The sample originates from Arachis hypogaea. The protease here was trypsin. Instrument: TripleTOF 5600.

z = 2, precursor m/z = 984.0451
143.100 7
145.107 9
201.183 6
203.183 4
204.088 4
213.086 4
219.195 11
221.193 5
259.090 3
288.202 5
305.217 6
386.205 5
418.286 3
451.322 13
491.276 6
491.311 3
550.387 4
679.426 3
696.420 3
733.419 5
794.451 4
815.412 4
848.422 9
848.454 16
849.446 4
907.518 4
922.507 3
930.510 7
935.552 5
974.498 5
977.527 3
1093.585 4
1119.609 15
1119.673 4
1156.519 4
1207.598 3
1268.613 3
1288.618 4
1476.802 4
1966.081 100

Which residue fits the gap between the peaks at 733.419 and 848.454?
Measured gap 115.035 versus residue mass 115.027: a match to aspartate (D).

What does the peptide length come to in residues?
It has 11 residues.

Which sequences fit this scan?
(itraq8)-WLEDPDVEEVK(itraq8) [0.99]

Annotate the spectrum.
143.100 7 none
145.107 9 none
201.183 6 none
203.183 4 none
204.088 4 none
213.086 4 none
219.195 11 none
221.193 5 none
259.090 3 none
288.202 5 none
305.217 6 none
386.205 5 none
418.286 3 none
451.322 13 y1+
491.276 6 none
491.311 3 none
550.387 4 y2+
679.426 3 y3+
696.420 3 none
733.419 5 b3+
794.451 4 none
815.412 4 none
848.422 9 none
848.454 16 b4+
849.446 4 none
907.518 4 none
922.507 3 none
930.510 7 none
935.552 5 none
974.498 5 none
977.527 3 none
1093.585 4 none
1119.609 15 y7+
1119.673 4 none
1156.519 4 none
1207.598 3 none
1268.613 3 none
1288.618 4 b8+
1476.802 4 y10+
1966.081 100 none